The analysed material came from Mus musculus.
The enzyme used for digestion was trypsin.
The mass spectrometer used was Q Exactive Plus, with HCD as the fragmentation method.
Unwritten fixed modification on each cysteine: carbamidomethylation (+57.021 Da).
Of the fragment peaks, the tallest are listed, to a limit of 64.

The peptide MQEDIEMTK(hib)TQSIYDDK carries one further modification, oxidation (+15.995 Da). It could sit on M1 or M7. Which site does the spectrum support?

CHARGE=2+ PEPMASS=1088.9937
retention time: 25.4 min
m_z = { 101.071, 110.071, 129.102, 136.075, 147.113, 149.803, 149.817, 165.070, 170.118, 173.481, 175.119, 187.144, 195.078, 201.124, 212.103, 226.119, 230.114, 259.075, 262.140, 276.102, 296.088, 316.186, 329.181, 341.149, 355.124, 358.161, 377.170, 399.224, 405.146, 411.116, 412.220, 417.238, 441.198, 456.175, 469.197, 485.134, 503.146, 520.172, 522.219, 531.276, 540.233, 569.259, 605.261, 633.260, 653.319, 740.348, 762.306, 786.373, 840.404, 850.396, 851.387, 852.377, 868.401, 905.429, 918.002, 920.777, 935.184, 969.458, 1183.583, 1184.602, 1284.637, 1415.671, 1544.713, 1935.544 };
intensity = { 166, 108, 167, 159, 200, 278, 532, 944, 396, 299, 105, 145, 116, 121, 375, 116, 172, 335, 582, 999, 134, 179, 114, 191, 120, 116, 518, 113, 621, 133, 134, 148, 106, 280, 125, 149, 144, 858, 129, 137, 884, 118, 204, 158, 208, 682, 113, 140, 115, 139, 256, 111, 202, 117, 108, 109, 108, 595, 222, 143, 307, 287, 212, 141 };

Modification site M1, peptide M(ox)QEDIEMTK(hib)TQSIYDDK. On the basis of b_2+ at 276.102, b_3+ at 405.146 and b_4+ at 520.172, the site that fits is M1, not M7.

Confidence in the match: highly likely
Matched peaks: y_1+ at 147.113 | y_2+ at 262.140 | y_3+ at 377.170 | y_4+ at 540.233 | y_5+ at 653.319 | y_6+ at 740.348 | y_7+ at 868.401 | y_8+ at 969.458 | y_9+ at 1183.583 | y_10+ at 1284.637 | y_11+ at 1415.671 | y_12+ at 1544.713 | b_2+ at 276.102 | b_3+ at 405.146 | b_4+ at 520.172 | b_5+ at 633.260 | b_6+ at 762.306 | y_1-H2O+ at 129.102 | y_4-H2O+ at 522.219 | y_7-H2O+ at 850.396 | y_7-NH3+ at 851.387 | b_2-CH4SO+ at 212.103 | b_2-NH3+ at 259.075 | b_3-CH4SO+ at 341.149 | b_4-CH4SO+ at 456.175 | b_4-NH3+ at 503.146 | b_5-CH4SO+ at 569.259 | a_5+ at 605.261 | internal SI at 201.124 | internal TQ at 230.114 | internal TK(hib) at 316.186 | internal QSI at 329.181 | internal EDI at 358.161 | internal TK(hib)T-H2O at 399.224 | internal TK(hib)T at 417.238 | internal K(hib)TQS at 531.276 | imm Q at 101.071 | imm Y at 136.075